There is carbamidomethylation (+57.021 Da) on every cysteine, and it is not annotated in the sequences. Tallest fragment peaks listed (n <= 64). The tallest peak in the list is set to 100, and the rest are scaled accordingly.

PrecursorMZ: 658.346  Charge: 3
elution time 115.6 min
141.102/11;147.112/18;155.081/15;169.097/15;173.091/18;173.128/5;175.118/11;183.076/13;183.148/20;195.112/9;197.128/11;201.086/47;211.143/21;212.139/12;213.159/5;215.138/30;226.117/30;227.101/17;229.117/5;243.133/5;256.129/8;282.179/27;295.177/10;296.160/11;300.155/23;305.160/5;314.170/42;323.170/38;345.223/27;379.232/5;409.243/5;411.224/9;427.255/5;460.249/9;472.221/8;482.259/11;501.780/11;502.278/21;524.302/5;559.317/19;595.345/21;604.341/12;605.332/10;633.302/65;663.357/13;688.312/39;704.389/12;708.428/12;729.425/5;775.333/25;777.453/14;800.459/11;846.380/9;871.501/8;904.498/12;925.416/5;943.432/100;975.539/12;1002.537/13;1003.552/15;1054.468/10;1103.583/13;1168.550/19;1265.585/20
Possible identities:
* EALLPLAPPQPASPAEEDK [near certain]
PTMs: none
Calculated monoisotopic mass: 1972.0153 Da
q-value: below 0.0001
Precursor neutral mass: 1972.016 Da
Stretches of unproven order: E1-A2, L6-A7, P9-Q10, A12-S13, P14-D18
Assigned peaks:
* 141.102 = int. AP-CO
* 147.112 = y1
* 169.097 = int. AP
* 173.091 = a2
* 183.076 = b2-H2O
* 183.148 = int. LP-CO
* 195.112 = int. PP
* 201.086 = b2
* 211.143 = int. LP
* 226.117 = int. PQ
* 256.129 = int. PAS
* 282.179 = int. PLA
* 296.160 = b3-H2O
* 314.170 = b3
* 323.170 = int. PPQ
* 379.232 = int. PLAP
* 409.243 = b4-H2O
* 427.255 = b4
* 472.221 = y9^2
* 524.302 = b5
* 604.341 = int. PLAPPQ
* 633.302 = y12^2
* 688.312 = y6
* 708.428 = b7
* 846.380 = y8
* 925.416 = y9-H2O
* 943.432 = y9
* 1054.468 = y10-NH3
* 1168.550 = y11
* 1265.585 = y12

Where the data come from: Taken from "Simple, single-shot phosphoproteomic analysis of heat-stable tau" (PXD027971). Species listed for the study: Macaca mulatta and Rattus norvegicus. Experimental condition: material: dorsolateral prefrontal cortex; time: 28.6 years of age; age group: aged; extract: heat-stable fraction, total lysate (unenriched). The protein sample was treated with trypsin for digestion. Instrument used: Q Exactive.